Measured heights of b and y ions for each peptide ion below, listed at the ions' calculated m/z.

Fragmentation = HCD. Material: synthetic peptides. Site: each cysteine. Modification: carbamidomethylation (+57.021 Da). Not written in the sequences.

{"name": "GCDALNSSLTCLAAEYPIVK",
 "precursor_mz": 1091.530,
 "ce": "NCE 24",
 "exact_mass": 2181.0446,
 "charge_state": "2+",
 "mz": [147.1128, 218.0594, 246.1812, 333.0863, 359.2653, 404.1234, 456.3181, 517.2075, 619.3813, 631.2504, 718.2825, 748.4240, 805.3145, 819.4611, 889.9715, 890.4982, 918.3986, 925.4901, 1003.5823, 1019.4462, 1163.6129, 1179.4769, 1264.6606, 1292.5609, 1363.5980, 1377.7446, 1434.6351, 1464.7767, 1551.8087, 1563.6777, 1665.8517, 1726.7411, 1778.9357],
 "y": [101, 56, 157, 191, 34, 337, 999, 382, 528, 123, 135, 258, 79, 471, 45, 438, 90, 22, 191, 90, 359, 34, 629, 67, 67, 270, 56, 337, 393, 79, 427, 101, 67],
 "annotation": ["y1+", "b2+", "y2+", "b3+", "y3+", "b4+", "y4+", "b5+", "y5+", "b6+", "b7+", "y6+", "b8+", "y7+", "y16++", "y8+", "b9+", "y17++", "y9+", "b10+", "y10+", "b11+", "y11+", "b12+", "b13+", "y12+", "b14+", "y13+", "y14+", "b15+", "y15+", "b16+", "y16+"]}

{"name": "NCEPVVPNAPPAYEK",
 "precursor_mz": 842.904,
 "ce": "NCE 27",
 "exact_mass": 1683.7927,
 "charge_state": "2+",
 "mz": [275.0808, 276.1554, 404.1234, 439.2187, 493.7507, 501.1762, 543.2849, 600.2446, 607.3086, 641.3455, 699.3130, 704.3614, 705.8668, 775.3985, 889.4414, 981.4459, 986.4942, 1085.5626, 1184.6310, 1281.6837, 1410.7263],
 "y": [370, 10, 380, 20, 30, 30, 20, 110, 20, 110, 210, 260, 20, 50, 20, 30, 999, 130, 20, 519, 60],
 "annotation": ["b2+", "y2+", "b3+", "y3+", "y9++", "b4+", "y10++", "b5+", "y5+", "y12++", "b6+", "y6+", "y13++", "y7+", "y8+", "b9+", "y9+", "y10+", "y11+", "y12+", "y13+"]}

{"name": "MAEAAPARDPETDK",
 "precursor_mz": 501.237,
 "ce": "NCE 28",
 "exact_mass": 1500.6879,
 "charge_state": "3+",
 "mz": [147.1128, 203.0849, 262.1397, 332.1275, 363.1874, 403.1646, 505.7398, 514.7540, 550.2725, 585.7911, 589.2828, 650.3124, 685.8309, 1028.5007],
 "y": [40, 260, 30, 70, 60, 20, 20, 260, 180, 420, 310, 999, 999, 40],
 "annotation": ["y1+", "b2+", "y2+", "b3+", "y3+", "b4+", "b10++", "y9++", "y10++", "y11++", "y5+", "y12++", "y13++", "y9+"]}

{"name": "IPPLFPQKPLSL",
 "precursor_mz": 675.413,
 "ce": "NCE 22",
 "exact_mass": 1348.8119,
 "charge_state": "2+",
 "mz": [211.1441, 219.1339, 308.1969, 421.2809, 429.2708, 557.3657, 566.3499, 568.3494, 570.3448, 609.8659, 618.8712, 782.4771, 793.4607, 921.5557, 929.5455, 1042.6295, 1139.6823],
 "y": [220, 20, 20, 60, 40, 10, 30, 230, 160, 40, 999, 240, 10, 30, 70, 10, 320],
 "annotation": ["b2+", "y2+", "b3+", "b4+", "y4+", "y5+", "b10++", "b5+", "y10++", "b11++", "y11++", "y7+", "b7+", "b8+", "y8+", "y9+", "y10+"]}

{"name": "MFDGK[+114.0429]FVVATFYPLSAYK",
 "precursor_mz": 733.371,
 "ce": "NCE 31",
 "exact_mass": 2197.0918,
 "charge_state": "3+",
 "mz": [147.1128, 279.1162, 310.1761, 339.6947, 381.2133, 394.1431, 421.2263, 468.2453, 470.2233, 519.7575, 581.3293, 605.7999, 678.3821, 693.3025, 809.3922, 840.3709, 841.4454, 865.9342, 939.4393, 988.5139, 1038.5077, 1089.5615, 1109.5448, 1160.5986, 1259.6670, 1505.8038],
 "y": [50, 150, 80, 150, 60, 70, 60, 130, 50, 20, 60, 20, 999, 80, 30, 110, 559, 70, 270, 310, 110, 300, 60, 240, 100, 30],
 "annotation": ["y1+", "b2+", "y2+", "y6++", "y3+", "b3+", "y7++", "y4+", "b7++", "b8++", "y5+", "b10++", "y6+", "b5+", "b13++", "b6+", "y7+", "b14++", "b7+", "y8+", "b8+", "y9+", "b9+", "y10+", "y11+", "y13+"]}

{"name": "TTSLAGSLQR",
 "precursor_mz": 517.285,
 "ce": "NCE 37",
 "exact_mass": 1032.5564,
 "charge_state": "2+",
 "mz": [175.1190, 203.1026, 290.1347, 303.1775, 403.2187, 416.2616, 503.2936, 560.3151, 631.3522, 744.4363, 831.4683, 932.5160],
 "y": [100, 170, 40, 40, 20, 30, 90, 669, 999, 270, 849, 30],
 "annotation": ["y1+", "b2+", "b3+", "y2+", "b4+", "y3+", "y4+", "y5+", "y6+", "y7+", "y8+", "y9+"]}

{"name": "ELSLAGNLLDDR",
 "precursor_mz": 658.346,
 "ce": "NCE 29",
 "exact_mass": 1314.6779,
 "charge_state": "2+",
 "mz": [175.1190, 243.1339, 290.1459, 330.1660, 405.1729, 437.2249, 443.2500, 514.2871, 518.2569, 631.3409, 745.3839, 802.4053, 873.4424, 986.5266, 1073.5586],
 "y": [280, 220, 230, 180, 150, 20, 40, 30, 180, 170, 140, 999, 929, 200, 549],
 "annotation": ["y1+", "b2+", "y2+", "b3+", "y3+", "y8++", "b4+", "b5+", "y4+", "y5+", "y6+", "y7+", "y8+", "y9+", "y10+"]}

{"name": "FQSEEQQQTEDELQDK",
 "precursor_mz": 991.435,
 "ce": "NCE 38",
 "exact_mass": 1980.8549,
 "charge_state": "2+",
 "mz": [147.1128, 262.1397, 276.1343, 363.1663, 390.1983, 492.2089, 503.2824, 621.2515, 632.3250, 747.3519, 749.3101, 876.3945, 877.3687, 977.4422, 1105.5007, 1233.5593, 1490.6605],
 "y": [190, 539, 999, 240, 390, 50, 529, 30, 350, 320, 30, 180, 50, 310, 90, 40, 20],
 "annotation": ["y1+", "y2+", "b2+", "b3+", "y3+", "b4+", "y4+", "b5+", "y5+", "y6+", "b6+", "y7+", "b7+", "y8+", "y9+", "y10+", "y12+"]}

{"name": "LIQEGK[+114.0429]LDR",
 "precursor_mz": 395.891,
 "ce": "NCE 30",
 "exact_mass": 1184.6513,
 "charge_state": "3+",
 "mz": [175.1190, 227.1754, 290.1459, 323.1876, 351.6983, 355.2340, 403.2299, 536.7909, 645.3679, 702.3893, 831.4319, 959.4905],
 "y": [509, 200, 430, 230, 80, 60, 999, 80, 170, 460, 420, 40],
 "annotation": ["y1+", "b2+", "y2+", "y4++", "y5++", "b3+", "y3+", "y8++", "y4+", "y5+", "y6+", "y7+"]}